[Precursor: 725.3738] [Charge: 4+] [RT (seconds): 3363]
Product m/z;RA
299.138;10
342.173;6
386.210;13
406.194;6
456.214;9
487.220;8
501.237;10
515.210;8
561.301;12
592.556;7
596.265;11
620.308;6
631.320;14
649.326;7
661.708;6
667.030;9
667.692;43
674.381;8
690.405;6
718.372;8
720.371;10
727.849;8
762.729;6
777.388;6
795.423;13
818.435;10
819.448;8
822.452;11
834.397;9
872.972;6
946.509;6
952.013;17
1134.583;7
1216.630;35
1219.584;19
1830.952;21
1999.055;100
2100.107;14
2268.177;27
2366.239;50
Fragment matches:
* 818.435 = y7
* 1216.630 = y11
* 1830.952 = y17
* 1999.055 = y19 +PA
* 667.030 = y19^3
* 2100.107 = y20 +T
* 795.423 = y23^3 +VAN
* 515.210 = b4
* 1134.583 = y22-17^2
* 2366.239 = y23-18
* 596.265 = b5-18
* 487.220 = a4
Peptide: STYYVANTPASTLQGKPAMVITDGKER (prob. 60%)

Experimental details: The sample was prepared from Flavobacterium johnsoniae. Recorded for this sample: medium: CYE medium. Proteins were proteolysed with trypsin. Data acquired on timsTOF Pro.